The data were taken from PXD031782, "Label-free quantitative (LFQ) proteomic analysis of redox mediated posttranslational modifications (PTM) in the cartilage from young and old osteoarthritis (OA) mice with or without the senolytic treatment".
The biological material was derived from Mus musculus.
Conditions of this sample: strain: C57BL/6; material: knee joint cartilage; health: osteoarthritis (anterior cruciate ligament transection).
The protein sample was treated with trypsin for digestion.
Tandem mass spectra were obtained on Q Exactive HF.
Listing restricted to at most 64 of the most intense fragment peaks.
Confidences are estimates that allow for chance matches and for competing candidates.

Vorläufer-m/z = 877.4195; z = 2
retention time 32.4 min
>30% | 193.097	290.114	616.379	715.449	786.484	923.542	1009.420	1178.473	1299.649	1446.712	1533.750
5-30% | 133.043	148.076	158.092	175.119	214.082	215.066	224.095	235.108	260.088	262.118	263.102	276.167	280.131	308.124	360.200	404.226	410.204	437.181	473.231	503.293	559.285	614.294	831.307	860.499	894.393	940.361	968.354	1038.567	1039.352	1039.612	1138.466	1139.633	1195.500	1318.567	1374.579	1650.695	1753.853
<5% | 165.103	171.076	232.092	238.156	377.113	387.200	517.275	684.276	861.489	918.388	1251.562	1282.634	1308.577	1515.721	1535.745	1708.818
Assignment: (+57.02)-YSFC(+57.02)TDHAVLVQTR
Certainty: fairly confident
Mods: carbamidomethylation on the N-terminus and carbamidomethylation on C4 | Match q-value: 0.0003 | Residues the ladder does not order: C4-T5
Assigned peaks: y8 at 923.542; a1 at 193.097; y7 at 786.484; y11 at 1299.649; y12 at 1446.712; y5 at 616.379; y6 at 715.449; y13 at 1533.750; b2-H2O at 290.114; y1 at 175.119; y4 at 503.293; y9 at 1038.567; y3 at 404.226; b7 at 968.354; b2 at 308.124; int(SF) at 235.108; b3-H2O at 437.181; b9 at 1138.466; b6 at 831.307; y2 at 276.167; a2 at 280.131; a7 at 940.361; y1-NH3 at 158.092; imm. C(cam) at 133.043; int(C(+57.02)TD) at 377.113; y11-NH3 at 1282.634; y3-NH3 at 387.200